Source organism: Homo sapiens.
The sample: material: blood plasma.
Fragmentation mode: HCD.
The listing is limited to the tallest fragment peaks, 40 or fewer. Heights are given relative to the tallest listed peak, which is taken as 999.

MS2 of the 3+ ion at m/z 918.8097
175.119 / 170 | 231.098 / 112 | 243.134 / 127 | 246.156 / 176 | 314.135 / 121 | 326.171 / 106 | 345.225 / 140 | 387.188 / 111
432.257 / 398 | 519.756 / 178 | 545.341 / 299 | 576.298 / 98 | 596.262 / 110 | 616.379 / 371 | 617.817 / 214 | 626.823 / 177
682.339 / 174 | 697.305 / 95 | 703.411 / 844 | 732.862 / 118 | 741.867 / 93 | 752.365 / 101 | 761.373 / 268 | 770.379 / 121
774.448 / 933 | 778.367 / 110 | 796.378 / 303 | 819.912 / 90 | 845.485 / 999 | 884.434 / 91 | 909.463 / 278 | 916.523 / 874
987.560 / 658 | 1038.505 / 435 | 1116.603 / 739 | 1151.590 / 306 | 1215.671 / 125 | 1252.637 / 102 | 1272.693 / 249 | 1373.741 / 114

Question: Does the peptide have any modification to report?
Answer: No reportable modification.

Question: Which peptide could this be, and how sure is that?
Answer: AMQHQTVLELTETGVEAAAASAISVAR - very strong, 99%

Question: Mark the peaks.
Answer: 175.119 y1 | 231.098 int TE | 243.134 int LE | 246.156 y2 | 345.225 y3 | 387.188 int ETGV | 432.257 y4 | 519.756 b9^2 | 545.341 y5 | 576.298 b10^2 | 596.262 b5 | 616.379 y6 | 617.817 b11-18^2 | 626.823 b11^2 | 682.339 b12-18^2 | 697.305 b6 | 703.411 y7 | 732.862 b13-18^2 | 741.867 b13^2 | 761.373 b14-18^2 | 770.379 b14^2 | 774.448 y8 | 778.367 b7-18 | 796.378 b7 | 819.912 b15^2 | 845.485 y9 | 884.434 b16^2 | 909.463 b8 | 916.523 y10 | 987.560 y11 | 1038.505 b9 | 1116.603 y12 | 1151.590 b10 | 1215.671 y13 | 1252.637 b11 | 1272.693 y14 | 1373.741 y15

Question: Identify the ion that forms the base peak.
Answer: m/z 845.485 corresponds to y9, i.e. the last 9 residues (AASAISVAR), charge 1+.